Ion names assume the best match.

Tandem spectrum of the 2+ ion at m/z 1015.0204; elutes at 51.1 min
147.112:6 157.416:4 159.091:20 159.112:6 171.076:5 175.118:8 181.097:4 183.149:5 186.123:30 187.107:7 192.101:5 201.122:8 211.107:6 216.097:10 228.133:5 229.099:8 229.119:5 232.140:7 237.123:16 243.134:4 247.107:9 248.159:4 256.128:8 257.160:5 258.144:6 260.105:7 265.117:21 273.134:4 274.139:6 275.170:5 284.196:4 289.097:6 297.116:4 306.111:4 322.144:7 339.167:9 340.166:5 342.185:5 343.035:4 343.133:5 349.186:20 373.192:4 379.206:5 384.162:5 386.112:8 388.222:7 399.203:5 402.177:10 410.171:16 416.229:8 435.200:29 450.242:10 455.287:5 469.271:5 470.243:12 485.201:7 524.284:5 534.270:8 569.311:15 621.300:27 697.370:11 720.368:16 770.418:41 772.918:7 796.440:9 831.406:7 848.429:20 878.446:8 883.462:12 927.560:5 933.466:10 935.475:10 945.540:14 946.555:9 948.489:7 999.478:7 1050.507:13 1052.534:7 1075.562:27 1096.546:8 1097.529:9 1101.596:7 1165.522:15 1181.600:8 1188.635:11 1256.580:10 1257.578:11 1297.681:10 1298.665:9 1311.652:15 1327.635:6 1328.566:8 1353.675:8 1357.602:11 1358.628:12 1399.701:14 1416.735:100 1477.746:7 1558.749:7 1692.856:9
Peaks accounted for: y13 at 1416.74; y3 at 435.20; y5 at 621.30; y10 at 1075.56; b2 at 265.12; y7 at 848.43; int YGK at 349.19; y6 at 720.37; b3-H2O at 410.17; a2 at 237.12; int PMLGAV at 569.31; y13-NH3 at 1399.70; int PMLGA at 470.24; y11 at 1188.64; b2-H2O at 247.11; b11 at 1181.60; y4 at 534.27; b4 at 485.20; y7-NH3 at 831.41; y14^2 at 772.92; b14-H2O at 1477.75; y2-NH3 at 258.14; y1 at 147.11; y2 at 275.17; int PML at 342.19; int PMLG at 399.20; y2-H2O at 257.16; int GAV at 228.13; int MLGA at 373.19
Interpretation: YTYGKPMLGAVQVSVC(+57.02)QK
ID confidence: 0.99
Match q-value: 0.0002
Source protein: Alpha-2-macroglobulin-like protein 1 (A2ML1, A8K2U0)
Location: 244-261
Precursor neutral mass: 2028.026 Da
Residues the ladder does not order: Y1-T2, Y3-G4, P6-M7, G9-V11

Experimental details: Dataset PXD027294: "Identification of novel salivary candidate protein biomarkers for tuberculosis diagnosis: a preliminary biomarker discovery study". Organism(s): Homo sapiens. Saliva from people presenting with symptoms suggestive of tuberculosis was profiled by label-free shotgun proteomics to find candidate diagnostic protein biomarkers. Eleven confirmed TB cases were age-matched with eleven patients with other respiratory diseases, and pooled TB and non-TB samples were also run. The sample: material: saliva. The peptides result from digestion with trypsin. Acquired on Q Exactive with HCD.